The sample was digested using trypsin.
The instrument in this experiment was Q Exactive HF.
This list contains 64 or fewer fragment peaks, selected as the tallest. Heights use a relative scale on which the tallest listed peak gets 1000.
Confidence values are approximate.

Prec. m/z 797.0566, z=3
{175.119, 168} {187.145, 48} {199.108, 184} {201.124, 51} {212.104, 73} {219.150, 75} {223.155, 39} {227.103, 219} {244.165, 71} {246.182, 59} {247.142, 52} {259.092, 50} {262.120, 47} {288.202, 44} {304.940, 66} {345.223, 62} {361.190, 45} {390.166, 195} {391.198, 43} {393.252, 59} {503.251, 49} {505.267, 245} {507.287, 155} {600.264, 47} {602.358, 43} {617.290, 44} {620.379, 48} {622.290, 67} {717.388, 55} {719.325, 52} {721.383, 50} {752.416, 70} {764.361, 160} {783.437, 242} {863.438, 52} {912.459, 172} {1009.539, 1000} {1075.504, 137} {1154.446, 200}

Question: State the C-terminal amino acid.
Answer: Lysine (K).

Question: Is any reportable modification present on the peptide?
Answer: Yes (oxidation on M4 and carbamidomethylation on C7).

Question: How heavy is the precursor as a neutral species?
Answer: 2388.148 Da = 3 × (m/z − 1.00728).

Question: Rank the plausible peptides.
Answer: VFIM[Oxidation]DNC[Carbamidomethyl]EELIPEYLNFVK - confident, 99%

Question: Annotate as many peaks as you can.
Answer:
- 1009.539: y8
- 505.267: y8(2+)
- 783.437: y6
- 227.103: int PE
- 1154.446: b9
- 390.166: int PEY
- 199.108: int PE-28
- 764.361: int PEYLNF
- 507.287: y4
- 219.150: a2
- 622.290: b5
- 393.252: y3
- 246.182: y2
- 247.142: b2
- 259.092: int EE
- 503.251: int IPEY
- 620.379: y5
- 262.120: int NF
- 617.290: int PEYLN
- 391.198: int YLN